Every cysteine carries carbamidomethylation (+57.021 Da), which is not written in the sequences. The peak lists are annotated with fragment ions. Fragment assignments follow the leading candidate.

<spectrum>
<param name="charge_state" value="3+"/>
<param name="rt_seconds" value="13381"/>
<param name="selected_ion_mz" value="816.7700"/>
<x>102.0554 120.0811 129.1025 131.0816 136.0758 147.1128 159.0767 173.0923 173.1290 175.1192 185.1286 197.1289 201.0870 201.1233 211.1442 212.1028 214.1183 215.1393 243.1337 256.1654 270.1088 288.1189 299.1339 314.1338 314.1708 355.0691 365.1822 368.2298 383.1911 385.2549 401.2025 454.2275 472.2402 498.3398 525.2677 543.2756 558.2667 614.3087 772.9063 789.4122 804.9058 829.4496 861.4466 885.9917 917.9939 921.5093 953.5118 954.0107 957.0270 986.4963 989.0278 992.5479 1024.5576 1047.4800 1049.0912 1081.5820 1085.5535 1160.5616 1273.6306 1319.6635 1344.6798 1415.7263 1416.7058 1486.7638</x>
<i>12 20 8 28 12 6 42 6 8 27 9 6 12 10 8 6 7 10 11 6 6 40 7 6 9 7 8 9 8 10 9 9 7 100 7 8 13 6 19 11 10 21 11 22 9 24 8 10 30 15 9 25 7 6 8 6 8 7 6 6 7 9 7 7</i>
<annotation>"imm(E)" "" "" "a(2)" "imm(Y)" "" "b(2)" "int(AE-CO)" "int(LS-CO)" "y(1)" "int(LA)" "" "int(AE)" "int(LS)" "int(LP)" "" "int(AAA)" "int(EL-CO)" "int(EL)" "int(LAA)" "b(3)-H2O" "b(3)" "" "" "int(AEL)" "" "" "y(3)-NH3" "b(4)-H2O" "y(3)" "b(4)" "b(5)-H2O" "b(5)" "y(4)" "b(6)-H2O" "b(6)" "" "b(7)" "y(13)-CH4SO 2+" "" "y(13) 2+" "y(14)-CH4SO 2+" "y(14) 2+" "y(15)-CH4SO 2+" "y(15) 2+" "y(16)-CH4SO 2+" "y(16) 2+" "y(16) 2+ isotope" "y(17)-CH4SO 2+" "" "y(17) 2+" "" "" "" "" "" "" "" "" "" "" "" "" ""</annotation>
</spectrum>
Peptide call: SAELAAALLSIYM[+15.9949]ERAEDLPLR
ID confidence: 90%
Alternative assignments: none close
Modifications: oxidation on M13
Elemental formula: C107H178N28O35S
Calculated monoisotopic mass: 2447.2730 Da
Neutral mass: 2447.288 Da

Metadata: Sample organism: Homo sapiens. Sample conditions: material: peripheral blood mononuclear cells; treatment: untreated control; extract: cytoplasmic proteins; method: LC-MS/MS, Q Exactive. The digestion used trypsin. The technique used to fragment the peptides was HCD.